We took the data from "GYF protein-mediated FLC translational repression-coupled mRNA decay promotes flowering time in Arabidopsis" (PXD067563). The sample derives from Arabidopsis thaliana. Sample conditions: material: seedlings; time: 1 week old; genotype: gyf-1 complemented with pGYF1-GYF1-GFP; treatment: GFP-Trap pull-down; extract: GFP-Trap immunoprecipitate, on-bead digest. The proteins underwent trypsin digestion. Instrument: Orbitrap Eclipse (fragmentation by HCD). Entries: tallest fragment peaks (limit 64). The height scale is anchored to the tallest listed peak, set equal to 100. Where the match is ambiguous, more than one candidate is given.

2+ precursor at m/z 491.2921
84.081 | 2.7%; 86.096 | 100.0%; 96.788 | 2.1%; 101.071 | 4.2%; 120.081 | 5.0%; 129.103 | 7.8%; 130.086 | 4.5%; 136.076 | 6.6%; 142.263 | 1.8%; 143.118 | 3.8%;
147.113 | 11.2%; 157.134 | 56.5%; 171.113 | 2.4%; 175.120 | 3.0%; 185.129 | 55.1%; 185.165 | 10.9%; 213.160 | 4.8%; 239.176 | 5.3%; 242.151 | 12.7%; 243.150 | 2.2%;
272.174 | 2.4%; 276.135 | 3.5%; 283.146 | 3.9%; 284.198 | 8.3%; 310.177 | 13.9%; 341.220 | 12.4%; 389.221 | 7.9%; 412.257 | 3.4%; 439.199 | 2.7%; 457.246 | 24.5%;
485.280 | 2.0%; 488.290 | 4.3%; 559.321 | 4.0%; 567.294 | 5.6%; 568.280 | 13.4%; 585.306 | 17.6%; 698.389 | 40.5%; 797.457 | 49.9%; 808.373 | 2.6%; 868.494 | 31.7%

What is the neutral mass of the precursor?
980.570 Da, found by subtracting 1.00728 from the m/z and multiplying the difference by 2.

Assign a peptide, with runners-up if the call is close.
LAVLQFYK - confident, 99%

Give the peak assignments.
147.113 [y1]; 310.177 [y2]; 457.246 [y3]; 585.306 [y4]; 698.389 [y5]; 797.457 [y6]; 868.494 [y7]; 185.129 [b2]; 284.198 [b3]; 129.103 [y1-H2O]; 130.086 [y1-NH3]; 567.294 [y4-H2O]; 568.280 [y4-NH3]; 157.134 [a2]; 143.118 [AV-CO internal]; 171.113 [AV internal]; 185.165 [VL-CO internal]; 213.160 [VL internal]; 242.151 [LQ internal]; 276.135 [QF internal]; 341.220 [VLQ internal]; 389.221 [LQF internal]; 412.257 [AVLQ internal]; 439.199 [QFY internal]; 488.290 [VLQF internal]; 84.081 [Imm-K-NH3]; 86.096 [Imm-L/I]; 101.071 [Imm-Q]; 120.081 [Imm-F]; 136.076 [Imm-Y]

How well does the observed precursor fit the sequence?
Against the calculated m/z of 491.2920, the error is +0.1 ppm.

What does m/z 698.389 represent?
That peak, m/z 698.389, is y5: the last 5 residues (LQFYK), charge 1+.

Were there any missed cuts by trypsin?
No.

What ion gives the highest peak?
m/z 86.096 is Imm-L/I: the immonium ion of leucine or isoleucine.